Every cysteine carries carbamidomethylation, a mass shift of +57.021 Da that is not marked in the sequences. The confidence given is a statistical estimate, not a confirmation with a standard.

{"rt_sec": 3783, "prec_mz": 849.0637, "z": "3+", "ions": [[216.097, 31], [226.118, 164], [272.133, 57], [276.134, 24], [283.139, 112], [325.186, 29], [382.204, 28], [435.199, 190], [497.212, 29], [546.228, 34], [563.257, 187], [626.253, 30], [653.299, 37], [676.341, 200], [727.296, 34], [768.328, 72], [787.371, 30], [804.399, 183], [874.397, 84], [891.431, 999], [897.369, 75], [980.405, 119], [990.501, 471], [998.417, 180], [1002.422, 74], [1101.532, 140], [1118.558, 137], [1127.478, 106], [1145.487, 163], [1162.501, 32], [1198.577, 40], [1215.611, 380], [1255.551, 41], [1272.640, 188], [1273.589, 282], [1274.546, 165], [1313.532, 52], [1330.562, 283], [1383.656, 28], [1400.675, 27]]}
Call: VGDPFHDETFQGPQVSQLQYD[-18.0106]R
Confidence in the match: 85%
Theoretical neutral mass: 2544.1670 Da
Precursor error: +0.9 ppm
Matched intensity: 88%
Backbone bonds with an ion: 15 of 21
Protein: Aldehyde dehydrogenase (SMACR_08869, A0A8S8ZEQ2)
Taxon: Sordaria macrospora
Observed mass: 2544.169 Da
Stretches of unproven order: V1-H6, D21-R22
Ion assignments:
216.097 internal SQ
226.118 internal PQ
272.133 y2
276.134 internal FQ
283.139 internal QGP
325.186 internal PQV
435.199 y3
497.212 internal DPFH
546.228 y4-NH3
563.257 y4
626.253 internal PFHDE
653.299 b6
676.341 y5
768.328 b7
787.371 y6-NH3
804.399 y6
874.397 y7-NH3
891.431 y7
897.369 b8
980.405 b9-H2O
990.501 y8
998.417 b9
1101.532 y9-NH3
1118.558 y9
1127.478 b10-H2O
1145.487 b10
1198.577 y10-NH3
1215.611 y10
1272.640 y11
1313.532 b12-NH3
1330.562 b12
1383.656 y12-NH3

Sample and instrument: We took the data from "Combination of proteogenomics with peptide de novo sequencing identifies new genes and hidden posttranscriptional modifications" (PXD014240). The sample was prepared from Sordaria macrospora. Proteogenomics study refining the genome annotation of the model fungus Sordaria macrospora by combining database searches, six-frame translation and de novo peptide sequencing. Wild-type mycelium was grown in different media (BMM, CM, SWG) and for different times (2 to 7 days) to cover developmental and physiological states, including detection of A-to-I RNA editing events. Conditions of this sample: strain: R19027 (wild type); genotype: wild type; genome: PRJNA391581; material: mycelium; time: 7 days; medium: BMM liquid medium; method: trypsin digestion, pH 8. Peptides were generated by digestion with trypsin.